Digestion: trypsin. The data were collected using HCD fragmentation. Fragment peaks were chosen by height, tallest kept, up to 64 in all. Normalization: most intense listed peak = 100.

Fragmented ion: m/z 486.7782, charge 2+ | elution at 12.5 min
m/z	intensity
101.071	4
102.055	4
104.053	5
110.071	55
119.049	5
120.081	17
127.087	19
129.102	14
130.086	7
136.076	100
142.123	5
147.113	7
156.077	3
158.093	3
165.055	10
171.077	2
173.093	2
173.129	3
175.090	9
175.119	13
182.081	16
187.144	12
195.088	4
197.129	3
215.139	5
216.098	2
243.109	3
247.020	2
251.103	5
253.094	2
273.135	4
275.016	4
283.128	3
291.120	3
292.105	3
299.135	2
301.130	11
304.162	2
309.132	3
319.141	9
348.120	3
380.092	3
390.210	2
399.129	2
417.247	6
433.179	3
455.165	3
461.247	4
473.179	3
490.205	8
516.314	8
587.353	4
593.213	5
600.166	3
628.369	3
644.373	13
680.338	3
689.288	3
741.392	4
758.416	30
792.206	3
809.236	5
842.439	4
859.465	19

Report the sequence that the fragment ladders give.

The 2+ precursor at m/z 486.7782 corresponds to a neutral mass of 971.542 Da.

y series (read from the C-terminus; start 19.018, water plus a proton):
y1 175.119: +156.101 = R
y2 304.162: +129.043 = E
y3 417.247: +113.085 = L/I
y4 516.314: +99.067 = V
y5 587.353: +71.039 = A
y6 644.373: +57.020 = G
y7 758.416: +114.043 = N
y8 859.465: +101.049 = T
Remainder from the last y ion to MH+: 113.08 = L/I

Sequence matched: ITNGAVIER (theoretical mass 971.540 Da). The ladders do not distinguish L from I.

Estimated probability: 99%
Assignments: 175.119 = y1+; 304.162 = y2+; 417.247 = y3+; 516.314 = y4+; 587.353 = y5+; 644.373 = y6+; 758.416 = y7+; 859.465 = y8+; 215.139 = b2+; 158.093 = y1-NH3+; 741.392 = y7-NH3+; 842.439 = y8-NH3+; 197.129 = b2-H2O+; 187.144 = a2+; 243.109 = int NGA; 102.055 = immonium E